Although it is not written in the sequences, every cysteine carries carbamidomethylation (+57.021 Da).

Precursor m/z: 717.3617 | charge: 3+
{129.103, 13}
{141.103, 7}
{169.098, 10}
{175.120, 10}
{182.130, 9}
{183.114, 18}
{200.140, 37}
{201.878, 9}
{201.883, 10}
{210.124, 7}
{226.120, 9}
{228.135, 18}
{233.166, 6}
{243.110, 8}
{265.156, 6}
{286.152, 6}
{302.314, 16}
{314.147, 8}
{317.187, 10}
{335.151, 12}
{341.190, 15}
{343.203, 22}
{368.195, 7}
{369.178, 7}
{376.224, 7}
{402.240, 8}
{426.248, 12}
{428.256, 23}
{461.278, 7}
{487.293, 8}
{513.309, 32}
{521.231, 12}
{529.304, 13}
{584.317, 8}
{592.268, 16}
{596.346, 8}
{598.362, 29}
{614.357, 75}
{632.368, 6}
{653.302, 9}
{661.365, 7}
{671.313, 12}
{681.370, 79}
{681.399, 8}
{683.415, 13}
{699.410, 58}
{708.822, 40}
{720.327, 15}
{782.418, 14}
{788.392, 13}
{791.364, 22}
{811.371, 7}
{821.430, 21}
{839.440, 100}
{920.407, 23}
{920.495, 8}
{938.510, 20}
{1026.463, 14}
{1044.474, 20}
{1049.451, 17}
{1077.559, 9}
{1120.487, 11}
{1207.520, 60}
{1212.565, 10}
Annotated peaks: 175.120: y1 +R, 426.248: y4 +PGP, 584.317: y6 +SA, 681.370: y7 +P, 341.190: y7²⁺, 782.418: y8 +T, 839.440: y9 +G, 938.510: y10 +V, 243.110: b4, 314.147: b5 +A, 671.313: b10, 1044.474: b15, 1212.565: b17 +PA, 821.430: y9-H2O, 920.495: y10-H2O, 653.302: b10-H2O, 811.371: b12-H2O, 1026.463: b15-H2O, 286.152: a5, 226.120: internal GPA, 228.135: internal AVG
Plausible peptides:
1. AGGGAGSGGVGTASGPAVGTPSAPGPR | strong, 90%
PTMs: none | Precursor mass error: +5.6 ppm | Intensity explained: 35% | Neutral mass: 2149.063 Da | Order taken from the database: A1-G4, G6-V10, G11-G15, P16-A17, S22-A23, P24-P26

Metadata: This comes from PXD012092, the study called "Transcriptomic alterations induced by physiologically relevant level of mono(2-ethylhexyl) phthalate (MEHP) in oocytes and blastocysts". The sample material stems from Bos taurus. Pooled oocytes lysed in 8 M urea, reduced, alkylated, trypsin digested, desalted on Oasis HLB; nanoAcquity UPLC with a T3 HSS C18 column and a 155 min gradient; Q Exactive HF, DDA Top20. Sample conditions: material: in vitro matured oocytes (pool of 200). The digest was prepared with trypsin.